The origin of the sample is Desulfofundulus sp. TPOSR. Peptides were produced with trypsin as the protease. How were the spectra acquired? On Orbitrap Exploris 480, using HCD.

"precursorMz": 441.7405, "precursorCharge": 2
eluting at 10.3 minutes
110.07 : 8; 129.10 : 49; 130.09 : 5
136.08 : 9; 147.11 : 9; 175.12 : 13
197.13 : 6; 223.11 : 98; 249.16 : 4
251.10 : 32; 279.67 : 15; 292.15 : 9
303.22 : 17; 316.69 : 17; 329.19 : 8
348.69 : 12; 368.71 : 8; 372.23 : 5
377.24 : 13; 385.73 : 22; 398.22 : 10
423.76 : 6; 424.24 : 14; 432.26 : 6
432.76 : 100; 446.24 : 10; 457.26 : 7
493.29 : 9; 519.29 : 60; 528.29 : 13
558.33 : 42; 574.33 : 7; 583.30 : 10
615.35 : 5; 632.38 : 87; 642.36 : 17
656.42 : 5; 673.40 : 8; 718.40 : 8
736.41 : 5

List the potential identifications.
{"SYLSEKR": 0.99}

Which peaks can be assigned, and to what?
y1 (175.12), y2 (303.22), y3 (432.26), y4 (519.29), y5 (632.38), y5^2+ (316.69), y6^2+ (398.22), b2 (251.10), y5-17 (615.35), a2 (223.11), immonium Y (136.08)